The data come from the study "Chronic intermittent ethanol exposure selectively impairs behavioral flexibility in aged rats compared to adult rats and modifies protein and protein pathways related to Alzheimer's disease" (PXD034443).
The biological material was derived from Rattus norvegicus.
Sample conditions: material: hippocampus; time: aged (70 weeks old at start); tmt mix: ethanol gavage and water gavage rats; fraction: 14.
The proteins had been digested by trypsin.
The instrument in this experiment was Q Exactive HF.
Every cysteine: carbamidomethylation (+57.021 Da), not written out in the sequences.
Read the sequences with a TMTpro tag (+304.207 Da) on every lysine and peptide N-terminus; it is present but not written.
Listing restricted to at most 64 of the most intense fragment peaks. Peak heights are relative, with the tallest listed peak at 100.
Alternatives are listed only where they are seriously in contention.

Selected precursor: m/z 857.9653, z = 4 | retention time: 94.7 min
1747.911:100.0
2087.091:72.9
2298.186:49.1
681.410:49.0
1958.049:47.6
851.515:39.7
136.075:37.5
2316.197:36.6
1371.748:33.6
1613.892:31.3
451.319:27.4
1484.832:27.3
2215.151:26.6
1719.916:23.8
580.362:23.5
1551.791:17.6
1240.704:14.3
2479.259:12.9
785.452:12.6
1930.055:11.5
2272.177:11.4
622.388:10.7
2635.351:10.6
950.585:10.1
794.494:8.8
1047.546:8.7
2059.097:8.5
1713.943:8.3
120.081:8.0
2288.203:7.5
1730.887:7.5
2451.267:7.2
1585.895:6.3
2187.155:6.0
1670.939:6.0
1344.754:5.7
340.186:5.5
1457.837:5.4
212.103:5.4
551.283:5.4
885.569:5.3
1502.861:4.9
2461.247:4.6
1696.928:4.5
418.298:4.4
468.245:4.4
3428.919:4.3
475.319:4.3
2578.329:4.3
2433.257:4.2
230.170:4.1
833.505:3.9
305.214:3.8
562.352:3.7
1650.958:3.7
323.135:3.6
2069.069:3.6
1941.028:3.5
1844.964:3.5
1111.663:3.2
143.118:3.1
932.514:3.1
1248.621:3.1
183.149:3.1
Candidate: GLFYFDNSFRPVPLEQTYVGITEK (confidence 99%)
Mods: only the fixed ones | Chemical formula: C149[13C]14H244N32[15N]4O44 | Bonds covered: 19 of 23 | Stretches of unproven order: G1-L2, N7-S8, F9-R10, P11-V12
Assigned peaks:
- imm. F, 120.081
- imm. Y, 136.075
- whole tag, 305.214
- internal PLE, 340.186
- y1, 451.319
- internal PLEQ, 468.245
- b2, 475.319
- y2-H2O, 562.352
- y2, 580.362
- b3, 622.388
- y3, 681.410
- b4, 785.452
- y4, 794.494
- y5-H2O, 833.505
- y5, 851.515
- b5, 932.514
- y6, 950.585
- b6, 1047.546
- b8, 1248.621
- b10, 1551.791
- a12, 1719.916
- b12-NH3, 1730.887
- b12, 1747.911
- b13, 1844.964
- a14, 1930.055
- b14-NH3, 1941.028
- b14, 1958.049
- a15, 2059.097
- b15-H2O, 2069.069
- b15, 2087.091
- a16, 2187.155
- b16, 2215.151
- a17, 2288.203
- b17-H2O, 2298.186
- b17, 2316.197
- a18, 2451.267
- b18-H2O, 2461.247
- b18, 2479.259
- b19, 2578.329
- b20, 2635.351